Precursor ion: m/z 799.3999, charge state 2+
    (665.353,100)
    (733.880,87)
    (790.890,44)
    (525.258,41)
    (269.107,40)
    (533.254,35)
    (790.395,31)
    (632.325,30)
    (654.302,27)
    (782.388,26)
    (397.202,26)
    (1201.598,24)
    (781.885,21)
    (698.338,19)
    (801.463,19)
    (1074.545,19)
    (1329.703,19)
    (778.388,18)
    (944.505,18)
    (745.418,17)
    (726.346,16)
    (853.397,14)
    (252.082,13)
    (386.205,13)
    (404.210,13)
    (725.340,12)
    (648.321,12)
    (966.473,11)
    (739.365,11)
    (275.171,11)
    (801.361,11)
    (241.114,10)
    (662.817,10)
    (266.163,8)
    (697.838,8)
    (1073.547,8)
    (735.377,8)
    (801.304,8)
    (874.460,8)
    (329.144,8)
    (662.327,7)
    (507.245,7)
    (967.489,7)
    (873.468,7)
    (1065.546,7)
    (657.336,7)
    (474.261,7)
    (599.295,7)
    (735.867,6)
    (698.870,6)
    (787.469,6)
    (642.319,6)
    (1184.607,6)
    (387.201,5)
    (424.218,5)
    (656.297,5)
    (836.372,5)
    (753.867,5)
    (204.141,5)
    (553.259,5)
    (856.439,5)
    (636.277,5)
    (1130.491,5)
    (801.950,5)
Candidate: MHKQEAQIVEEAGK
Confidence in the match: 0.99
Mods: none
Formula: C67H112N20O23S
Calculated mass: 1596.7930 Da
Explained intensity: 70%
Bond coverage: 13 of 13
Neutral mass: 1596.785 Da
Order not fixed by the main ion series: none
Assignments: [(241.114, "a2"), (266.163, "internal-HK"), (269.107, "b2"), (275.171, "y3"), (329.144, "internal-QEA"), (386.205, "y4-H2O"), (397.202, "b3"), (404.210, "y4"), (507.245, "b4-H2O"), (525.258, "b4"), (533.254, "y5"), (632.325, "y6"), (654.302, "b5"), (662.327, "b11^2+"), (665.353, "y12^2+"), (697.838, "b12^2+"), (725.340, "b6"), (726.346, "b13^2+"), (733.880, "y13^2+"), (745.418, "y7"), (790.395, "p-H2O^2+"), (790.890, "p-NH3^2+"), (836.372, "b7-NH3"), (853.397, "b7"), (856.439, "y8-NH3"), (873.468, "y8"), (944.505, "y9"), (966.473, "b8"), (1065.546, "b9"), (1073.547, "y10"), (1201.598, "y11"), (1329.703, "y12")]

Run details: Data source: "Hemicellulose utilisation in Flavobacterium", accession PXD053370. The sample was obtained from Flavobacterium sp. F52. Conditions of this sample: strain: DSM2064 (UW101); material: whole cells; medium: minimal A medium with glucose. The proteins were cleaved with trypsin. Instrument of acquisition: Orbitrap Fusion.